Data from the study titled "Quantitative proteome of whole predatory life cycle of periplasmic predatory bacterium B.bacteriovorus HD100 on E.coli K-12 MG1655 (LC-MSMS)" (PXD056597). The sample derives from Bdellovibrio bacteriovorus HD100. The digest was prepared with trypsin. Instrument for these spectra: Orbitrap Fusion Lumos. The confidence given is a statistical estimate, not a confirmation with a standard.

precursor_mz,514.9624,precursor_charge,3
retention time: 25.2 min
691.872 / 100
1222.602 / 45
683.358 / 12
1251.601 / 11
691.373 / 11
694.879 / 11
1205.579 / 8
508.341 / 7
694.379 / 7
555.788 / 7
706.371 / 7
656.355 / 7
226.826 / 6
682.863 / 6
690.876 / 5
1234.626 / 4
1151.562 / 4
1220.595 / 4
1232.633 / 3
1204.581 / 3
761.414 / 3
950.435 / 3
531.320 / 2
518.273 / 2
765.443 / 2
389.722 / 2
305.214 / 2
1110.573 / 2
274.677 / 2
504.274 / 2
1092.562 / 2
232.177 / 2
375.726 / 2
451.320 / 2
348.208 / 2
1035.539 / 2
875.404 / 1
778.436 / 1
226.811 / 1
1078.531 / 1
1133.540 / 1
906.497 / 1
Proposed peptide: (tmtpro)-SRTEQEGK(tmtpro), probability 90%
Calculated mass: 1541.8659 Da | Precursor mass error: -0.3 ppm | Share of listed intensity explained: 10% | Bond coverage: 5 of 7 | Protein match: Adventurous gliding motility protein S (aglS, Q6MPL2) | Species: Bdellovibrio bacteriovorus | Observed mass: 1541.865 Da
Peak assignments:
691.872 / 100 = none
1222.602 / 45 = none
683.358 / 12 = none
1251.601 / 11 = none
691.373 / 11 = none
694.879 / 11 = none
1205.579 / 8 = none
508.341 / 7 = y2+
694.379 / 7 = none
555.788 / 7 = none
706.371 / 7 = none
656.355 / 7 = none
226.826 / 6 = none
682.863 / 6 = none
690.876 / 5 = none
1234.626 / 4 = none
1151.562 / 4 = none
1220.595 / 4 = none
1232.633 / 3 = none
1204.581 / 3 = none
761.414 / 3 = b4-NH3+
950.435 / 3 = none
531.320 / 2 = b2-NH3+
518.273 / 2 = b6++
765.443 / 2 = y4+
389.722 / 2 = b4++
305.214 / 2 = intact tag
1110.573 / 2 = none
274.677 / 2 = b2++
504.274 / 2 = none
1092.562 / 2 = b7+
232.177 / 2 = none
375.726 / 2 = none
451.320 / 2 = y1+
348.208 / 2 = none
1035.539 / 2 = b6+
875.404 / 1 = none
778.436 / 1 = b4+
226.811 / 1 = none
1078.531 / 1 = none
1133.540 / 1 = none
906.497 / 1 = b5+